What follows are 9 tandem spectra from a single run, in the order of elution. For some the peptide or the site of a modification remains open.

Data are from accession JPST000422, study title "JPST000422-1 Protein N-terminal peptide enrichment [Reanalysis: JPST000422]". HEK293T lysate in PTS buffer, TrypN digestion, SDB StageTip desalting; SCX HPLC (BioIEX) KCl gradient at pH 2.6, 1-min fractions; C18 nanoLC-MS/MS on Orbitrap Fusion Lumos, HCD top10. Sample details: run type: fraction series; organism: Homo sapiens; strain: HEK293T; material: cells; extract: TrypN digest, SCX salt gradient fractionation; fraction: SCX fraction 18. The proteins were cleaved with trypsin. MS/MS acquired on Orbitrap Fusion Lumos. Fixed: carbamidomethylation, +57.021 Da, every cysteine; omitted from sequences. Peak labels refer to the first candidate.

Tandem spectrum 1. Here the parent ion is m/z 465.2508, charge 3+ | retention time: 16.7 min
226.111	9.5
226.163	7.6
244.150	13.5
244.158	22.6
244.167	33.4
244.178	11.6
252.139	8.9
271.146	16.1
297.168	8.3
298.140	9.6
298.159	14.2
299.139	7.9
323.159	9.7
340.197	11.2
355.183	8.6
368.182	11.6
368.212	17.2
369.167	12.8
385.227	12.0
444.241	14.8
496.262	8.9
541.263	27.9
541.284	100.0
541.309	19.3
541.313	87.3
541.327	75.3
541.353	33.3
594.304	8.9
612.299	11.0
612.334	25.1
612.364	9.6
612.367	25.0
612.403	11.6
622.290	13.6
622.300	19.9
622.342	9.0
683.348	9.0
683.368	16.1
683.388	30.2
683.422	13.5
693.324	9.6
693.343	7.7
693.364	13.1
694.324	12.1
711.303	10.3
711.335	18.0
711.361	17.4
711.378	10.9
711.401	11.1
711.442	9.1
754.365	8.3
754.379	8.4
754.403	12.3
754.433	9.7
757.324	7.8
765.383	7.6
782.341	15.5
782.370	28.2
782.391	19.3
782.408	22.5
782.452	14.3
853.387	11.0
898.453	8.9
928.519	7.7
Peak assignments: [(244.167, "y2"), (782.370, "b10"), (612.334, "y6"), (541.309, "y5"), (711.335, "b9"), (271.146, "y5++"), (683.368, "y7"), (444.241, "y4"), (298.159, "y6-NH3++"), (622.290, "b8-H2O"), (369.167, "int(APAE)"), (754.403, "y8"), (694.324, "b9-NH3"), (368.182, "b5"), (340.197, "a5"), (853.387, "b11"), (298.140, "int(PAE)"), (693.324, "b9-H2O"), (226.111, "b3"), (683.348, "a9"), (594.304, "y6-H2O"), (496.262, "b6"), (898.453, "y10"), (355.183, "y3-H2O"), (754.379, "a10"), (765.383, "b10-NH3")]
Top candidate: GPAAAQGSAAAPAEPK (high)
Bonds covered: 9 of 15; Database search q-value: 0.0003

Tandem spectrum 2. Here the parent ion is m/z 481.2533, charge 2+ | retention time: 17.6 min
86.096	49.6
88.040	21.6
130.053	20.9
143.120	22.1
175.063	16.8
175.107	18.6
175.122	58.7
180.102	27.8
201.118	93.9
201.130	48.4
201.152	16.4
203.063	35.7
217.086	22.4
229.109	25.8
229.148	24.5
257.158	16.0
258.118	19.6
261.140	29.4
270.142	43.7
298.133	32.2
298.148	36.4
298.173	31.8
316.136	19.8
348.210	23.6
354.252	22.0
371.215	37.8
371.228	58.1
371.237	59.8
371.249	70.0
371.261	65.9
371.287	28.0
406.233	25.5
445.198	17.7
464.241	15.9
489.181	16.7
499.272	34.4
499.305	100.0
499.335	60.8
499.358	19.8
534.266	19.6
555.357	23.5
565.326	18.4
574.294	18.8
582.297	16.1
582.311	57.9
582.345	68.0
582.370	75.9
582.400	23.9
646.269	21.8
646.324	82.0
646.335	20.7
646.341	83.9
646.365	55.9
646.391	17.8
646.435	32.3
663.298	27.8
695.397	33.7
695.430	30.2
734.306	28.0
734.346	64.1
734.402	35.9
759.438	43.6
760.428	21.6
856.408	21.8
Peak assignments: [(499.305, "y4"), (582.345, "y5-CH4SO"), (371.237, "y3"), (175.122, "y1"), (86.096, "imm L/I"), (759.438, "y6"), (203.063, "b2"), (298.133, "b3-H2O"), (695.430, "y6-CH4SO"), (88.040, "a1"), (646.335, "y5"), (257.158, "y2-NH3")]
Top candidate: DSLM[Oxidation]QPVR (fairly high)
Bonds covered: 5 of 7

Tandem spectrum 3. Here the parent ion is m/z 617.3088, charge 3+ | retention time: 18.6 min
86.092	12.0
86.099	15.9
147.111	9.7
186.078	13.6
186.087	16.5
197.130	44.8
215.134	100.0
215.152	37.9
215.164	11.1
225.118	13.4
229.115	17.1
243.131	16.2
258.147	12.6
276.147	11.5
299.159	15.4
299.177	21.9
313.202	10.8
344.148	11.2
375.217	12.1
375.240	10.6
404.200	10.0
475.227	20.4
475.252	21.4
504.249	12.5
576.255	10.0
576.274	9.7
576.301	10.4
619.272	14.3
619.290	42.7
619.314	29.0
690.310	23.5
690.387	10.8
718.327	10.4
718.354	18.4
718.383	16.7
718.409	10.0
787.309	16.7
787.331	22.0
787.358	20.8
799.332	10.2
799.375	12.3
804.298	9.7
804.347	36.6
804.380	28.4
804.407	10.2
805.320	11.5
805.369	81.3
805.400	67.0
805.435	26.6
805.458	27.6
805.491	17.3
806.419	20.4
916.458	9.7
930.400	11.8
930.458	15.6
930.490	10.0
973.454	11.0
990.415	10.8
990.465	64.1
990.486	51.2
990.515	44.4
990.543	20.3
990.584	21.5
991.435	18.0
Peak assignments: -
Top candidate: unknown

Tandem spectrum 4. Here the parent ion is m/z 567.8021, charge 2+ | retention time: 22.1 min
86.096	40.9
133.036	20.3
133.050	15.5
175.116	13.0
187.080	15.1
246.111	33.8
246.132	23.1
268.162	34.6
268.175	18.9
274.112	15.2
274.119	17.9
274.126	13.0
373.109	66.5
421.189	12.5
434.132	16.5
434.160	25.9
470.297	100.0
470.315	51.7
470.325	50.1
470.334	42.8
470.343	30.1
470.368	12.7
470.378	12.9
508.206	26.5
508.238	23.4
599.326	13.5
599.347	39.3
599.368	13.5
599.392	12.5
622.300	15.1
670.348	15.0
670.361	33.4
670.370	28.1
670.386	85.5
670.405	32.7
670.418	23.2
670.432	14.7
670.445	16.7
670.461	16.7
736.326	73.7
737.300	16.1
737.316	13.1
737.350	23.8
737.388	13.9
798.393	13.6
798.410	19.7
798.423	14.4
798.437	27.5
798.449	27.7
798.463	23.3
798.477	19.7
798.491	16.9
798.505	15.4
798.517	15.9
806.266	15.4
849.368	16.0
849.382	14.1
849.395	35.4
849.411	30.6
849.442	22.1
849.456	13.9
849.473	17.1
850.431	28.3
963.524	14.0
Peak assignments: [(736.326, "y6"), (86.096, "imm L/I"), (268.162, "b3-H2O"), (849.411, "y7"), (508.206, "y4"), (737.316, "y6 M+1"), (421.189, "y3")]
Top candidate: ATILDLSCNK (medium)

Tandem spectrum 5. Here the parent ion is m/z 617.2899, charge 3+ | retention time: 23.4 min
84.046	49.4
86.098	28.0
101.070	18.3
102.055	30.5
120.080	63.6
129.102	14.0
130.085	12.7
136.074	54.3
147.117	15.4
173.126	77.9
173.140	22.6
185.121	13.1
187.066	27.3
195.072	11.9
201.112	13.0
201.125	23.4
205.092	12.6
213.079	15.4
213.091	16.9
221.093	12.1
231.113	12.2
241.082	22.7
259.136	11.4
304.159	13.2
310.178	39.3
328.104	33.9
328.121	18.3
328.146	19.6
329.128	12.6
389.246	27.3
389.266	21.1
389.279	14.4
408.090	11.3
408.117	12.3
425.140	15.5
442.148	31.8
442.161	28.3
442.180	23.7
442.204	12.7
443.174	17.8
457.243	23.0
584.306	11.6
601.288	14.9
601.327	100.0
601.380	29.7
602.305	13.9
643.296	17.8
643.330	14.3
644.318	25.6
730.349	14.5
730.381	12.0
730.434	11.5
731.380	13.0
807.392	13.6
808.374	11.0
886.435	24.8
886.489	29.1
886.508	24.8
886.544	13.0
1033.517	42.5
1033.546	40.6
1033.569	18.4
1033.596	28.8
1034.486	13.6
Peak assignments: -
Top candidate: unknown

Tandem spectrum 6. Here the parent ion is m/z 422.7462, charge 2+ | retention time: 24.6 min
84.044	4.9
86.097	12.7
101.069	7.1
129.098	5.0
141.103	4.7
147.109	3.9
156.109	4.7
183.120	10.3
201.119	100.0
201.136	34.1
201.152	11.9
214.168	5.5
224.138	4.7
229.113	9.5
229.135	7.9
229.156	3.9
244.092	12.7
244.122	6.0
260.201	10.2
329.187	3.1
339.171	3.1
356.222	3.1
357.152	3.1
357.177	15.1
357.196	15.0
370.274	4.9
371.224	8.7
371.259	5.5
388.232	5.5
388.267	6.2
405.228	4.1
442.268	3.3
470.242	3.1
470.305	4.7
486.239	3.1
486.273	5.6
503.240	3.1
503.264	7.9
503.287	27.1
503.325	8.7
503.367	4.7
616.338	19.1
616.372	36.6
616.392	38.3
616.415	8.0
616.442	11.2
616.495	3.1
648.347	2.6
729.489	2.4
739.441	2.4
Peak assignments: [(201.119, "a2"), (616.372, "y5"), (503.287, "y4"), (357.177, "int(LDQ)"), (86.097, "imm L/I"), (244.092, "int(DQ)"), (260.201, "y2"), (229.113, "b2"), (371.224, "y3-NH3"), (101.069, "imm Q"), (388.267, "y3"), (84.044, "imm Q-NH3"), (147.109, "y1"), (356.222, "y6-H2O++"), (486.239, "y4-NH3")]
Top candidate: DLLDQLK (fairly high); or DLLQDLK (very low)
Bonds covered: 5 of 6; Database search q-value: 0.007

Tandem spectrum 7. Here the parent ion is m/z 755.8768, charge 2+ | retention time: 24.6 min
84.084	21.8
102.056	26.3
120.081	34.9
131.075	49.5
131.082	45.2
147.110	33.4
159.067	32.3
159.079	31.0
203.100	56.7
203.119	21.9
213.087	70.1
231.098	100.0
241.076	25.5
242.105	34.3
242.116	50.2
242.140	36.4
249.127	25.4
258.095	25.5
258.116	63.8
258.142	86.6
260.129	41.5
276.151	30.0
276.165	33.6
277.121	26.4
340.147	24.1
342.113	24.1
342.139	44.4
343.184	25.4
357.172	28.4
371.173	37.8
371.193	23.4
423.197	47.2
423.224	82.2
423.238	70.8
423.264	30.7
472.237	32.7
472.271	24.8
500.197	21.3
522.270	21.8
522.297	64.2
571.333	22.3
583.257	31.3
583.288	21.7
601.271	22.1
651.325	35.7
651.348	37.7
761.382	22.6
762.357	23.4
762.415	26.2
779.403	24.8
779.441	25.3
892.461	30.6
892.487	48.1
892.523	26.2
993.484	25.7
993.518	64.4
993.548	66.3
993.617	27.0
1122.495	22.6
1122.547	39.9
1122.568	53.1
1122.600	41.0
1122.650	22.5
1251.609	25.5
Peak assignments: [(522.297, "y4"), (1122.547, "y10-H2O"), (651.325, "y5"), (120.081, "imm F"), (147.110, "y1"), (102.056, "imm E"), (993.484, "y9"), (1251.609, "y11-H2O"), (343.184, "a3"), (371.193, "b3")]
Top candidate: LQEFDGAVEDFLK (fairly high)
Bonds covered: 5 of 12; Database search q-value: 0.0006

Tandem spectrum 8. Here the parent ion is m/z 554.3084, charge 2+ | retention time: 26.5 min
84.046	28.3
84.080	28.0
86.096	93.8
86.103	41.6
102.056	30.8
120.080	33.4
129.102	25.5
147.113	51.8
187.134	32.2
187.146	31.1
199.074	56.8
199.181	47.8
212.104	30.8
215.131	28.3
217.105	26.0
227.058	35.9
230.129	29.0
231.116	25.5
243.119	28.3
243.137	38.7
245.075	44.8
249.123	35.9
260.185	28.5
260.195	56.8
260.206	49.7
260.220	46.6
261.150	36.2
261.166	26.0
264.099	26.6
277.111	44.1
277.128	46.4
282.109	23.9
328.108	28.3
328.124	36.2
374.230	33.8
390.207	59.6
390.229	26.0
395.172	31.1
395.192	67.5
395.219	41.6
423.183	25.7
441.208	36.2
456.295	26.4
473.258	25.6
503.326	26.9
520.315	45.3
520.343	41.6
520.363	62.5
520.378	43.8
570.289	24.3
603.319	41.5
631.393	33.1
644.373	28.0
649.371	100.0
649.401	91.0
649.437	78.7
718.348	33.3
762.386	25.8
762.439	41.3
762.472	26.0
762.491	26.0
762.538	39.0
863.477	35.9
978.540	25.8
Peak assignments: [(86.096, "imm L/I"), (649.401, "y5"), (260.195, "y2"), (147.113, "y1"), (245.075, "b2"), (520.343, "y4"), (441.208, "b4-H2O"), (227.058, "b2-H2O"), (120.080, "imm F"), (631.393, "y5-H2O"), (102.056, "a1"), (84.046, "imm E-H2O"), (328.108, "b3-H2O"), (84.080, "imm K-NH3"), (503.326, "y4-NH3"), (762.472, "y6"), (978.540, "y8"), (129.102, "y1-H2O")]
Top candidate: EDTLEFLIK (high)
Bonds covered: 7 of 8; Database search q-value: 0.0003

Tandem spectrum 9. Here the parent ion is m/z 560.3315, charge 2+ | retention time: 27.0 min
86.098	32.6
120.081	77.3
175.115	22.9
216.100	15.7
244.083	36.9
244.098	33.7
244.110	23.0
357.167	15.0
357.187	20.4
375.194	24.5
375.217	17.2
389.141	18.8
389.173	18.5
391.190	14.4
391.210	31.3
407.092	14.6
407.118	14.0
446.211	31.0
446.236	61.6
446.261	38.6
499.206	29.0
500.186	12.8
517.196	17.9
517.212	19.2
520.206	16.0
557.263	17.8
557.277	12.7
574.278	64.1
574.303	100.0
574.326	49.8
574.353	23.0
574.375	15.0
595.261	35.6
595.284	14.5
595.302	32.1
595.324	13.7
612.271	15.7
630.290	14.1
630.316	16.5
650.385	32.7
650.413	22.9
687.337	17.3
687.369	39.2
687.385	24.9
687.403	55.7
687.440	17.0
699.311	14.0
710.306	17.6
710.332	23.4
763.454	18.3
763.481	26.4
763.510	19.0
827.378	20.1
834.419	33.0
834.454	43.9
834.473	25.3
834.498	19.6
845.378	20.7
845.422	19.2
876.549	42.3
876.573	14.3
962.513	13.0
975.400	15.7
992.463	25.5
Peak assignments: -
Top candidate: unidentified